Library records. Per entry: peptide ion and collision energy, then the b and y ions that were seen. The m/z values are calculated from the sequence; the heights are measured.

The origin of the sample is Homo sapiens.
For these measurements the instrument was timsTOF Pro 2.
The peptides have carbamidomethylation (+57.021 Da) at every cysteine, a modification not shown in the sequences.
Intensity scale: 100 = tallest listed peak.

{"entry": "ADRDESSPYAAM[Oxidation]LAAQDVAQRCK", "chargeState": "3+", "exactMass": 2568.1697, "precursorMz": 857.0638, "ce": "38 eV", "msms": [[463.245,67,"y3"],[546.733,100,"b10++"],[573.788,94,"y10++"],[582.252,43,"b11++"],[630.330,81,"y11++"],[655.770,78,"b12++"],[662.340,65,"y5"],[712.312,75,"b13++"],[747.830,73,"b14++"],[761.409,64,"y6"],[856.416,65,"y15++"],[858.359,79,"b8"],[1004.494,73,"y8"],[1075.531,46,"y9"],[1146.568,37,"y10"],[1163.496,45,"b11"],[1212.039,40,"b22++"],[1310.532,53,"b12"],[1423.616,49,"b13"],[1494.653,24,"b14"]]}

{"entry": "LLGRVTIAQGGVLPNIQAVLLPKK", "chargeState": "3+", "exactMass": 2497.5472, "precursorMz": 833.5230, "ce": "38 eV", "msms": [[275.208,22,"y2"],[372.261,24,"y3"],[440.298,15,"b4"],[448.800,16,"y8++"],[476.801,34,"b9++"],[485.345,22,"y4"],[505.311,33,"b10++"],[533.822,30,"b11++"],[583.356,38,"b12++"],[598.429,6,"y5"],[610.890,100,"y11++"],[639.898,80,"b13++"],[640.414,37,"b6"],[667.432,25,"y12++"],[688.425,23,"b14++"],[697.497,16,"y6"],[745.446,30,"b15++"],[745.477,28,"y14++"],[753.498,15,"b7"],[768.534,21,"y7"],[801.988,21,"b16++"],[824.535,15,"b8"],[866.017,32,"b17++"],[896.593,18,"y8"],[901.536,20,"b18++"],[951.070,27,"b19++"],[952.594,14,"b9"],[1007.612,25,"b20++"],[1009.615,18,"b10"],[1009.677,33,"y9"],[1064.154,18,"b21++"],[1066.637,42,"b11"],[1123.720,12,"y10"],[1165.705,28,"b12"],[1220.772,39,"y11"],[1278.789,21,"b13"],[1333.857,28,"y12"]]}

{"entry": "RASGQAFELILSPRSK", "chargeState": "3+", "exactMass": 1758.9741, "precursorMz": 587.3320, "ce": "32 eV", "msms": [[234.145,2,"y2"],[244.153,2,"y4++"],[250.632,2,"b5++"],[286.151,2,"b6++"],[287.669,2,"y5++"],[315.178,2,"b3"],[344.211,6,"y6++"],[359.685,7,"b7++"],[372.199,2,"b4"],[390.246,2,"y3"],[400.753,5,"y7++"],[424.206,13,"b8++"],[457.295,7,"y8++"],[480.749,10,"b9++"],[487.299,21,"y4"],[500.258,21,"b5"],[521.816,4,"y9++"],[537.291,5,"b10++"],[571.295,45,"b6"],[574.331,55,"y5"],[593.833,2,"b11++"],[595.351,3,"y10++"],[630.869,2,"y11++"],[637.349,3,"b12++"],[685.875,1,"b13++"],[687.415,100,"y6"],[718.363,16,"b7"],[763.926,1,"b14++"],[766.925,1,"y14++"],[800.499,32,"y7"],[802.444,1,"y15++"],[807.442,3,"b15++"],[847.406,5,"b8"],[913.583,6,"y8"],[960.490,35,"b9"],[1042.625,3,"y9"],[1073.574,6,"b10"],[1186.658,1,"b11"],[1189.694,2,"y10"],[1260.731,1,"y11"],[1273.690,1,"b12"]]}

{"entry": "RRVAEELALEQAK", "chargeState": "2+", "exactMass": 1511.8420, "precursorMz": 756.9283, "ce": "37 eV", "msms": [[313.210,59,"b2"],[412.278,85,"b3"],[612.358,23,"b5"],[741.400,100,"b6"],[772.456,73,"y7"],[925.521,60,"b8"]]}

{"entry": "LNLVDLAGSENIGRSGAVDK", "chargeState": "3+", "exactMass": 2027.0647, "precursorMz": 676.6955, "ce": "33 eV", "msms": [[228.134,33,"b2"],[341.218,45,"b3"],[395.214,61,"y8++"],[489.267,27,"y5"],[555.314,22,"b5"],[576.299,22,"y6"],[645.326,51,"y13++"],[668.398,20,"b6"],[680.844,33,"y14++"],[732.400,28,"y7"],[737.386,100,"y15++"],[739.435,21,"b7"],[789.421,31,"y8"],[794.900,58,"y16++"],[796.456,47,"b8"],[844.434,66,"y17++"],[900.976,55,"y18++"],[941.487,25,"b19++"],[957.998,24,"y19++"],[1016.548,14,"y10"],[1232.623,21,"y12"],[1289.644,14,"y13"],[1360.682,9,"y14"],[1588.792,7,"y16"]]}

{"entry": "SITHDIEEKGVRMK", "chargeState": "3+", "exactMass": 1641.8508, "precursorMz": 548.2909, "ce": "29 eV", "msms": [[295.676,37,"y5++"],[302.171,25,"b3"],[359.723,21,"y6++"],[424.245,28,"y7++"],[434.254,15,"y3"],[439.230,26,"b4"],[463.217,15,"b8++"],[533.323,17,"y4"],[545.308,13,"y9++"],[554.257,27,"b5"],[555.775,24,"b10++"],[590.344,74,"y5"],[602.821,30,"y10++"],[667.341,8,"b6"],[671.351,47,"y11++"],[718.439,29,"y6"],[721.875,100,"y12++"],[748.880,17,"b13++"],[778.417,27,"y13++"],[796.384,23,"b7"],[847.482,21,"y7"],[925.426,13,"b8"],[976.524,27,"y8"],[1089.609,20,"y9"],[1204.635,13,"y10"]]}

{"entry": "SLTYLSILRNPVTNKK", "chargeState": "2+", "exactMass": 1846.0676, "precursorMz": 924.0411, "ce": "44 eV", "msms": [[389.251,59,"y3"],[465.234,100,"b4"],[490.298,73,"y4"],[578.318,58,"b5"],[665.350,40,"b6"],[686.420,84,"y6"],[800.462,75,"y7"],[891.519,92,"b8"],[956.564,58,"y8"],[1047.620,46,"b9"],[1069.648,53,"y9"],[1161.663,55,"b10"],[1182.732,45,"y10"],[1269.764,36,"y11"],[1357.784,35,"b12"],[1382.848,29,"y12"],[1572.874,25,"b14"]]}

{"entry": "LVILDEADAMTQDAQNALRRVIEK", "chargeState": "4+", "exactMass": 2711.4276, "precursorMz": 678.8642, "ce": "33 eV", "msms": [[213.160,30,"b2"],[326.244,59,"b3"],[439.328,14,"b4"],[492.819,44,"y8++"],[613.870,33,"y10++"],[649.389,27,"y11++"],[683.397,31,"b6"],[706.902,19,"y12++"],[754.435,10,"b7"],[770.931,59,"y13++"],[821.455,57,"y14++"],[869.461,29,"b8"],[886.975,31,"y15++"],[922.494,29,"y16++"],[940.499,20,"b9"],[980.007,30,"y17++"],[1015.526,100,"y18++"],[1071.539,21,"b10"],[1080.047,25,"y19++"],[1137.561,77,"y20++"],[1194.103,22,"y21++"]]}